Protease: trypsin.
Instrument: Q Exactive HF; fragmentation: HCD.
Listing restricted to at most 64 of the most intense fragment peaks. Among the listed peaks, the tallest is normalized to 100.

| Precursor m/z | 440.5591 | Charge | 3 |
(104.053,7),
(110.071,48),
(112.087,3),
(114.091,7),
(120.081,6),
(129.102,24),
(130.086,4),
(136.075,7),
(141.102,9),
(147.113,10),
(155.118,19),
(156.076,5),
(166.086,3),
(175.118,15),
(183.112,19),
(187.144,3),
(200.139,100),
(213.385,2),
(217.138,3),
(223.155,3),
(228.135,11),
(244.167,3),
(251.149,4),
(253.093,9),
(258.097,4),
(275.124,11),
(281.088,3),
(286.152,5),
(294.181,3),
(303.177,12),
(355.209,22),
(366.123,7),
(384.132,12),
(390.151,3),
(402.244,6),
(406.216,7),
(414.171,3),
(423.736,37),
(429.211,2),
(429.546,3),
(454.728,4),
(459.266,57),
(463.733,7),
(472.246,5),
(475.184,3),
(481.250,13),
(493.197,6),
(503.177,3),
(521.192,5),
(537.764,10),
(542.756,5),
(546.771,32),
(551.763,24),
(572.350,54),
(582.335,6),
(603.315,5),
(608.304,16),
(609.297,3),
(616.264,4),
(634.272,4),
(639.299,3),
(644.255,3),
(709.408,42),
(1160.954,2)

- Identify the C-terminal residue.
  Arginine, R.

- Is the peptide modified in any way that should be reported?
  Nope.

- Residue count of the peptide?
  12 residues long.

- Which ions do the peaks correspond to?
  175.12 [y1 +R], 303.18 [y3 +GA], 402.24 [y4 +V], 459.27 [y5 +G], 572.35 [y6 +L], 709.41 [y7 +H], 355.21 [y7++], 423.74 [y8++ +H], 481.25 [y9++ +D], 546.77 [y10++ +M], 603.32 [y11++ +I], 228.14 [b2 +NI], 537.76 [b10++], 286.15 [y3-NH3], 472.25 [y9-H2O++], 200.14 [a2], 223.16 [internal HL-CO], 251.15 [internal HL], 253.09 [internal DH], 275.12 [internal HH], 384.13 [internal MDH], 390.15 [internal DHH], 521.19 [internal MDHH], 104.05 [M immonium], 110.07 [H immonium], 112.09 [R-NH3 immonium]

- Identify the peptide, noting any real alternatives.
  NIMDHHLGVGAR (secure, 99%)

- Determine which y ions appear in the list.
  y1, y3, y4, y5, y6, y7, y8, y9, y10 and y11.

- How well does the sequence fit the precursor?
  -0.7 ppm, based on a calculated m/z of 440.5594.